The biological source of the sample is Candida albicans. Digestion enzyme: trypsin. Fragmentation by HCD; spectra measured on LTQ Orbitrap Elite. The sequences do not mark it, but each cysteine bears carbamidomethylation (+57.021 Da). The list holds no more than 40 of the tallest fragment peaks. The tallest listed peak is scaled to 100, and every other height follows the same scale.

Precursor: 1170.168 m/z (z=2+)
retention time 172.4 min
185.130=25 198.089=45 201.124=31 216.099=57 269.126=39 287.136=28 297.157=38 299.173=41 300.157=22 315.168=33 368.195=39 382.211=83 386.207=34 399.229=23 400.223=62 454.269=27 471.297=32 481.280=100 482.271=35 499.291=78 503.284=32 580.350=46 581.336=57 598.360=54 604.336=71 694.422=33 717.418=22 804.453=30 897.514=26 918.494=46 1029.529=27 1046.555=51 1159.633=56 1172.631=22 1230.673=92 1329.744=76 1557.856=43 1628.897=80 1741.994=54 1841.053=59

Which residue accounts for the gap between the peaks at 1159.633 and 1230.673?
They sit 71.040 apart, and that matches alanine (A) (residue mass 71.037).

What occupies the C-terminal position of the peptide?
Lysine, written K.

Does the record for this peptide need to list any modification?
None to report.

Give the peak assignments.
y4 503.28, y5 +T 604.34, y6 +I 717.42, y7 +S 804.45, y8 +N 918.49, y9 +Q 1046.56, y10 +L 1159.63, y11 +A 1230.67, y12 +V 1329.74, y14 +DI 1557.86, y15 +A 1628.90, y16 +I 1741.99, y17 +V 1841.05, b2 +LA 185.13, b3 +N 299.17, b4 +T 400.22, b5 +V 499.29, b6 +V 598.36, b9 +IAD 897.51, y9-NH3 1029.53, b4-H2O 382.21, b5-H2O 481.28, b5-NH3 482.27, b6-H2O 580.35, b6-NH3 581.34, b7-NH3 694.42, a5 471.30, NT-H2O internal 198.09, TV internal 201.12, NT internal 216.10, ANT-H2O internal 269.13, ANT internal 287.14, NTV-H2O internal 297.16, IAD internal 300.16, NTV internal 315.17, ANTV internal 386.21, VIAD internal 399.23

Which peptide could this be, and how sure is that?
1. LANTVVIADIVALQNSITNLEK (0.99)